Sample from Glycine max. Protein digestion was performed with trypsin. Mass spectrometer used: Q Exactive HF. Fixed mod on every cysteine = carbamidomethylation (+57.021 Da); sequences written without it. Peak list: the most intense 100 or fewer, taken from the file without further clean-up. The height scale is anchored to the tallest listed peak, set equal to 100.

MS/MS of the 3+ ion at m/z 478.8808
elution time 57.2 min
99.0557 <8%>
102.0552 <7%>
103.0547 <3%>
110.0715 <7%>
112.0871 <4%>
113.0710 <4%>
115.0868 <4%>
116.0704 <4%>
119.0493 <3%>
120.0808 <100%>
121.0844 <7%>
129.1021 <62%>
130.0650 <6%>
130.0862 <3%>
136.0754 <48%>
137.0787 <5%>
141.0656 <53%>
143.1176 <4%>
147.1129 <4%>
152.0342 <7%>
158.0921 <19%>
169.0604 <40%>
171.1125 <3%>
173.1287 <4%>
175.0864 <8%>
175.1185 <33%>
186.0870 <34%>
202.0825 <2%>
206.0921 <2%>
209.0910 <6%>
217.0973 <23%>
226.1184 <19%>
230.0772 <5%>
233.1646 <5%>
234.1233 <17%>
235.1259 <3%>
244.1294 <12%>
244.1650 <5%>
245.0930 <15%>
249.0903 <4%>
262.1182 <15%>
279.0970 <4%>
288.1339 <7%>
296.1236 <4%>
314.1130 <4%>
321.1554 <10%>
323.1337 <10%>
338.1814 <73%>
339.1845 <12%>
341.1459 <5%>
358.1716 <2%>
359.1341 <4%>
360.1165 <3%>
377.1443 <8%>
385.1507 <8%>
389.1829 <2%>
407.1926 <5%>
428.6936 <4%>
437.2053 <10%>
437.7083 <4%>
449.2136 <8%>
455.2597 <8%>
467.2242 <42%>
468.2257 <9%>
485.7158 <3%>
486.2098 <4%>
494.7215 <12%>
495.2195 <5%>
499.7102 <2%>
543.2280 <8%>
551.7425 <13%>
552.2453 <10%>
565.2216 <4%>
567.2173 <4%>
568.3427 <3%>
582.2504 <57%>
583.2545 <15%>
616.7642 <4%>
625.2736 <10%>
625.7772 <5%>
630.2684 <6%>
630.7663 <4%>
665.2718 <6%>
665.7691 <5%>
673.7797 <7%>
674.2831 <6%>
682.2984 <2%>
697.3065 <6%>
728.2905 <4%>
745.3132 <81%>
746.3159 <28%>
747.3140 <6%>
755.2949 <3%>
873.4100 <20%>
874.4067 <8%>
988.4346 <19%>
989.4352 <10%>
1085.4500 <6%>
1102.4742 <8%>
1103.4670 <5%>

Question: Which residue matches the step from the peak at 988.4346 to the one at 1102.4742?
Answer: Measured gap 114.0396 versus residue mass 114.0429: a match to asparagine (N).

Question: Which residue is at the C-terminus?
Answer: Arginine, symbol R.

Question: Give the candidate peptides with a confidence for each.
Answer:
- ANFNDKYDEYR - 0.99

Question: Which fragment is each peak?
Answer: imm(F) at 120.0808; y5 at 745.3132; y2 at 338.1814; y4 at 582.2504; imm(Y) at 136.0754; y3 at 467.2242; b2-17 at 169.0604; b2 at 186.0870; y1 at 175.1185; y5 M+1 at 746.3159; y6 at 873.4100; a2 at 158.0921; y7 at 988.4346; internal NF-28 at 234.1233; y4 M+1 at 583.2545; internal NF at 262.1182; y8(2+) at 551.7425; y7(2+) at 494.7215; y2 M+1 at 339.1845; internal DK at 244.1294; y9(2+) at 625.2736; y7 M+1 at 989.4352; y6(2+) at 437.2053; y2-17 at 321.1554; y8(2+) M+1 at 552.2453; y3 M+1 at 468.2257; y6 M+1 at 874.4067; internal FND at 377.1443; y3-18 at 449.2136; y8-17(2+) at 543.2280; y8 at 1102.4742; y10-17(2+) at 673.7797; imm(E) at 102.0552; imm(F) M+1 at 121.0844; y8-17 at 1085.4500; y5 M+2 at 747.3140; y10-17(2+) M+1 at 674.2831; imm(Y) M+1 at 137.0787; y7(2+) M+1 at 495.2195; internal DKY at 407.1926; y9(2+) M+1 at 625.7772; internal ND at 230.0772; imm(R-17) at 112.0871; y5-17 at 728.2905; y7-17(2+) at 486.2098; y6-17(2+) at 428.6936; internal YD at 279.0970; y4-17 at 565.2216; y9-17(2+) at 616.7642; y6(2+) M+1 at 437.7083; y7-18(2+) at 485.7158; internal NF-28 M+1 at 235.1259; internal ND-28 at 202.0825; y10(2+) at 682.2984; internal NDK at 358.1716

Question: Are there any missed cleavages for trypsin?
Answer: Missed cleavage count: 1; located after K6.

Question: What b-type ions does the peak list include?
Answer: b2.

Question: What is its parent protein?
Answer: 60S ribosomal protein L7a (LOC100797399, C6TBY0), residues 218 to 228; number of other genes with the same peptide: 3.